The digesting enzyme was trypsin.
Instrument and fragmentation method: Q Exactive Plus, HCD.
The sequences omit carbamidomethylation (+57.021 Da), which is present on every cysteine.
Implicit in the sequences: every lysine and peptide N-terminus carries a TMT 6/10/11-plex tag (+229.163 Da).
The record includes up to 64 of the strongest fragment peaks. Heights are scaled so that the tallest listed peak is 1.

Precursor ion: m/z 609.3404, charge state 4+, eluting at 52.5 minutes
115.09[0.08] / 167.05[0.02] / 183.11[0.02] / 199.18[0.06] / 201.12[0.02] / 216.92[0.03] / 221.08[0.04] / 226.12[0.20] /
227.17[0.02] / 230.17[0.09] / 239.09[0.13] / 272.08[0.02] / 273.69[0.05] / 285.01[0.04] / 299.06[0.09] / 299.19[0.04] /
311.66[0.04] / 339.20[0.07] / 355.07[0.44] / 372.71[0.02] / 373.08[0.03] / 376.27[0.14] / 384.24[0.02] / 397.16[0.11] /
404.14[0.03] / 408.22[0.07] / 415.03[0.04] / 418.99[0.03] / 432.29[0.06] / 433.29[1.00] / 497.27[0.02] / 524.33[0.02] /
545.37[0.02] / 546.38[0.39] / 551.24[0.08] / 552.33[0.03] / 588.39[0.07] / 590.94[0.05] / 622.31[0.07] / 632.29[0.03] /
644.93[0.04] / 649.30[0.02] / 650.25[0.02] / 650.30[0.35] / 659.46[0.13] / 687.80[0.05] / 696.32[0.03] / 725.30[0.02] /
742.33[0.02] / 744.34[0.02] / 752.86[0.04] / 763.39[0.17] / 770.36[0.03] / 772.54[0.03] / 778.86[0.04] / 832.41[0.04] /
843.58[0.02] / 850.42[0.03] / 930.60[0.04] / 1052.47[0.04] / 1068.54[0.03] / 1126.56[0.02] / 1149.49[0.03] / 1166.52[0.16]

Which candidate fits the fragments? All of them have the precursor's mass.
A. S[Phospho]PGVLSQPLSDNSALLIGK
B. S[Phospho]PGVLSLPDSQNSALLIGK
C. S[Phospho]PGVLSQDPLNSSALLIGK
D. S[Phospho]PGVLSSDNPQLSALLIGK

D, that is, S[Phospho]PGVLSSDNPQLSALLIGK. Count the b and y ions that match: 13 for A, 13 for B, 13 for C and 15 for D.

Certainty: firm
Ions assigned:
y1: 376.27
y2: 433.29
y3: 546.38
y3++: 273.69
y4: 659.46
y5: 772.54
y6: 843.58
y7: 930.60
b1: 397.16
b3: 551.24
b4: 650.30
b5: 763.39
b6: 850.42
b8: 1052.47
b9: 1166.52
b4-H3PO4: 552.33
b6-H2O: 832.41
b9-H3PO4: 1068.54
b9-NH3: 1149.49
a4: 622.31
internal-LS-H2O: 183.11
internal-LL-CO: 199.18
internal-LS: 201.12
internal-PQ: 226.12
internal-LL: 227.17
internal-PQL: 339.20
internal-SSDN: 404.14
internal-PQLSA: 497.27
tag ion: 230.17